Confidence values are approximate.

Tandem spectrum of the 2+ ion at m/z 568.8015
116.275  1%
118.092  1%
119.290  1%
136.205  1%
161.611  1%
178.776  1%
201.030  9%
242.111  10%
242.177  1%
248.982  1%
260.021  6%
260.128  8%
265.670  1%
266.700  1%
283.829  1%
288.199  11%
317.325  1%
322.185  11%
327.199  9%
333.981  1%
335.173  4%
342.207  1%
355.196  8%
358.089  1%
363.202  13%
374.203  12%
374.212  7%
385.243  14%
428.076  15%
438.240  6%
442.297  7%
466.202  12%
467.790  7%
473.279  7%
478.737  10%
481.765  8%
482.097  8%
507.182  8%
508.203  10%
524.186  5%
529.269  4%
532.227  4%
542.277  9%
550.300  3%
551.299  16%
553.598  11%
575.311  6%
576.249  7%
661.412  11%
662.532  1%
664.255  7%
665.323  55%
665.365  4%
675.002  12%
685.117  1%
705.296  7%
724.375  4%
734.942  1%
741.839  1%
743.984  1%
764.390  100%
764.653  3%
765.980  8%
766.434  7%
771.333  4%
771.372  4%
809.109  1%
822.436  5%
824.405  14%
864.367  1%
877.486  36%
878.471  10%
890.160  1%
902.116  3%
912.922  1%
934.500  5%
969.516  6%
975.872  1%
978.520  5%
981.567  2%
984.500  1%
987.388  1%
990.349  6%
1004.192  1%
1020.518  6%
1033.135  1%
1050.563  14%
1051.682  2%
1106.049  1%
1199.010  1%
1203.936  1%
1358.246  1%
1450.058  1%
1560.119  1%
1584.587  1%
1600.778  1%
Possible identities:
* SATLVDEVFR: confident, 99%
PTMs: none; Formula: C50H81N13O17; Precursor mass error: +1.0 ppm; Intensity explained: 37%; Cleavages seen: 6 of 9; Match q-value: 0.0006; Protein match: Replication protein A 32 kDa subunit (RPA2, P15927); Position in protein: 56-65; Peptide ends: one end was not made by the enzyme
Fragment matches: y2 (322.185), y4 (550.300), y5 (665.323), y6 (764.390), y7 (877.486), y8 (978.520), b3 (260.128), b3-H2O (242.111), b4-H2O (355.196), internal ATLV (385.243)

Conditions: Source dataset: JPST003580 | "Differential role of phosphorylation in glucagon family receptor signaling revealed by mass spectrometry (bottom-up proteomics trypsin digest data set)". Organism of origin: Homo sapiens. Recorded for this sample: strain: FreeStyle 293-F; material: cells; treatment: biotinylated GCGR antagonist; dose: 1 µM; time: 10 min. Digestion: trypsin.